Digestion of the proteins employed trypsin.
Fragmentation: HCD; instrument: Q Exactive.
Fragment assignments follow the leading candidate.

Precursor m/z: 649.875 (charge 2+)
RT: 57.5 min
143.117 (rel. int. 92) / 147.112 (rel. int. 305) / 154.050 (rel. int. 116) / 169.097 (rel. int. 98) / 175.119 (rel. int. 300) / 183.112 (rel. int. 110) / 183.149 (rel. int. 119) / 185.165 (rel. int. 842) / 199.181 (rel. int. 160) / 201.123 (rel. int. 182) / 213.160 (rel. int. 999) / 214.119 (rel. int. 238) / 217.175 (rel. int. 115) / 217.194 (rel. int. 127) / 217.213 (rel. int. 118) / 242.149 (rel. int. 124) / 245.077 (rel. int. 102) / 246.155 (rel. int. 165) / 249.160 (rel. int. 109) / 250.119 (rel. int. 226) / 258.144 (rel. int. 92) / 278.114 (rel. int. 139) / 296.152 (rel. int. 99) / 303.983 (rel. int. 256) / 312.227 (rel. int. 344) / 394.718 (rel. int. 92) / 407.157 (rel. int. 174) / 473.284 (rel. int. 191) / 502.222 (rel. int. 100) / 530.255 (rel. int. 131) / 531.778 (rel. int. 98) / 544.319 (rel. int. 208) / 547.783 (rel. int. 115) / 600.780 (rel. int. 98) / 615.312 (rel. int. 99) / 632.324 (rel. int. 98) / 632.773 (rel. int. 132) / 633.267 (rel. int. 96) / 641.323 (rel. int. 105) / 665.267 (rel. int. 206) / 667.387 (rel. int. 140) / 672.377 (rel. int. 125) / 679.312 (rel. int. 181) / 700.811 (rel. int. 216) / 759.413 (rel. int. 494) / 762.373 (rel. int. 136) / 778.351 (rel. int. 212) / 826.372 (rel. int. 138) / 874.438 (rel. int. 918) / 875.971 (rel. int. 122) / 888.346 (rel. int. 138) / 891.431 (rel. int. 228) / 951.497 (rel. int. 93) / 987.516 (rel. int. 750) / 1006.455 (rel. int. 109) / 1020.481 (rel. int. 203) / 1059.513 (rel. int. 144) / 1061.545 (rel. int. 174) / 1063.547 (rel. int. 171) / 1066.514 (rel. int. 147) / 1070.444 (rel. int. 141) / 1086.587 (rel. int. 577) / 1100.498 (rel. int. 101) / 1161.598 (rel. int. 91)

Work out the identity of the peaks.
b2 at 213.160, y8 at 874.438, a2 at 185.165, y9 at 987.516, y10 at 1086.587, y7 at 759.413, b3 at 312.227, y1 at 175.119, y5 at 544.319, y4 at 473.284, y6 at 672.377, QI internal at 242.149

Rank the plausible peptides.
LVVLDSQAGQIR (very high, 99%)

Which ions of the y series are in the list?
y1, y4, y5, y6, y7, y8, y9 and y10.

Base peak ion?
m/z 213.160, ion b2, the first 2 residues (LV), charge 1+.